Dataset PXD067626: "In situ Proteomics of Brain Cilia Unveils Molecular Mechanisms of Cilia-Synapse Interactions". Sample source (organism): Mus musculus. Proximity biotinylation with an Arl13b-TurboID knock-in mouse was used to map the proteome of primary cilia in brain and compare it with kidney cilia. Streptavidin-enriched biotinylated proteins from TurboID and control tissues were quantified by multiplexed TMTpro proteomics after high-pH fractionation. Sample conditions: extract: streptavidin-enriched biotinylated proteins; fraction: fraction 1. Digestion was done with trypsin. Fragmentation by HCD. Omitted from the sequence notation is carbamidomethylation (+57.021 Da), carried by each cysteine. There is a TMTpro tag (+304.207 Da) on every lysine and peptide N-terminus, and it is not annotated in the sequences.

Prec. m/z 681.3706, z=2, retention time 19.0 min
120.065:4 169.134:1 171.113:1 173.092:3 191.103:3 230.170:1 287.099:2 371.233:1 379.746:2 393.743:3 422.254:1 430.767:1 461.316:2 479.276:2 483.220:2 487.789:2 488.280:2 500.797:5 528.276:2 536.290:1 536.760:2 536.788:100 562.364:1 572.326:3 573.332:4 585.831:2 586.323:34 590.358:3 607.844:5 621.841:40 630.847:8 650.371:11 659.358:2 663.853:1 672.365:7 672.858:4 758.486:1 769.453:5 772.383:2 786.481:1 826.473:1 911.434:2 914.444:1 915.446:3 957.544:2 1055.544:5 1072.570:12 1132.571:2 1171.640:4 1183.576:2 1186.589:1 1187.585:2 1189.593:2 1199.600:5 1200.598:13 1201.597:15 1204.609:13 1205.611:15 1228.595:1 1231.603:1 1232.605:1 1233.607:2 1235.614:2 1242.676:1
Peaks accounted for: 120.07 is y1 +T; 191.10 is y2 +A; 772.38 is y8; 461.32 is b1 +R; 590.36 is b2 +E; 786.48 is b4 +PV; 422.25 is b5(2+) +G; 957.54 is b6 +N; 479.28 is b6(2+); 1072.57 is b7 +D; 536.79 is b7(2+); 1171.64 is b8 +V; 586.32 is b8(2+); 1242.68 is b9 +A; 621.84 is b9(2+); 173.09 is y2-H2O; 573.33 is b2-NH3; 769.45 is b4-NH3; 826.47 is b5-NH3; 1055.54 is b7-NH3; 528.28 is b7-NH3(2+); 562.36 is a2; 758.49 is a4; 672.37 is p-H2O(2+); 672.86 is p-NH3(2+); 171.11 is VA internal; 287.10 is GND internal; 483.22 is PVGND internal
Proposed peptide: REPVGNDVAT
How sure: 99%
Calculated monoisotopic mass: 1360.7271 Da
Mass error: -0.4 ppm
Organism: Mus musculus
Precursor neutral mass: 1360.727 Da
Cleavage: one end was not made by the enzyme